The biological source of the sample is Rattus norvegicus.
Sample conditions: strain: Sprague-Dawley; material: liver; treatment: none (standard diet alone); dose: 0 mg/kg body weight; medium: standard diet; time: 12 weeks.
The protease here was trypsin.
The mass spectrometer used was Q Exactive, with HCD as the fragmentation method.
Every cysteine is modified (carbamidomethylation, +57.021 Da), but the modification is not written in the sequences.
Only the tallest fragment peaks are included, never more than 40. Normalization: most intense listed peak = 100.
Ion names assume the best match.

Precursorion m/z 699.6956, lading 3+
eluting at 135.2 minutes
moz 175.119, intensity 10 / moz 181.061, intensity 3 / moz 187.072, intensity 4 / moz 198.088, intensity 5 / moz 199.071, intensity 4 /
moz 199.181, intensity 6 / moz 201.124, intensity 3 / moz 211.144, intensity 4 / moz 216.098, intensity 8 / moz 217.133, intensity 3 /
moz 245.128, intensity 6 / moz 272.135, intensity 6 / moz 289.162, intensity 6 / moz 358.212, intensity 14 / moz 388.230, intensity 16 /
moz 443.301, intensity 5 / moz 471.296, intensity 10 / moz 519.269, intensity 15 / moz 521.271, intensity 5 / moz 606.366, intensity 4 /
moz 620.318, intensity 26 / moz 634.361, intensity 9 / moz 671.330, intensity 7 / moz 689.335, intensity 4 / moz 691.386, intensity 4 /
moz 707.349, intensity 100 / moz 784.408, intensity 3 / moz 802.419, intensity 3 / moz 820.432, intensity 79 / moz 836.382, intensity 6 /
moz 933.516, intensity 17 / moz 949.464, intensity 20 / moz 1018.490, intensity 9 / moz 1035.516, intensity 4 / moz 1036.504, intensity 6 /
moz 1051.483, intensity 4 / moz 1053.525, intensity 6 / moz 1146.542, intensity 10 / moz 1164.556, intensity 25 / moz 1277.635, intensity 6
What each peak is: 175.119 [y1]; 187.072 [int. GE]; 198.088 [int. SQ-H2O]; 201.124 [int. IS]; 211.144 [b2]; 216.098 [int. SQ]; 217.133 [int. PF-CO]; 245.128 [int. PF]; 272.135 [y2-NH3]; 289.162 [y2]; 358.212 [b3]; 388.230 [y3]; 443.301 [a4]; 471.296 [b4]; 519.269 [y4]; 606.366 [a5]; 620.318 [y5]; 634.361 [b5]; 689.335 [y6-H2O]; 691.386 [b6]; 707.349 [y6]; 802.419 [b7-H2O]; 933.516 [y8]; 949.464 [b8]; 1018.490 [b9-H2O]; 1036.504 [b9]; 1146.542 [b10-H2O]; 1164.556 [b10]; 1277.635 [b11]
Putative peptide: LPFIYGEESQIISTMVNR
How sure: confident
Also possible: none close
Modifications: none
Formula: C94H149N23O29S
Theoretical neutral mass: 2096.0612 Da
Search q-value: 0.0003
Protein match: NADPH-dependent 3-keto-steroid reductase Hsd3b5 (Hsd3b5, P27364)
Residues: 187-204
Protein's organism: Rattus norvegicus
Observed mass: 2096.065 Da
Order not shown by the fragments: L1-P2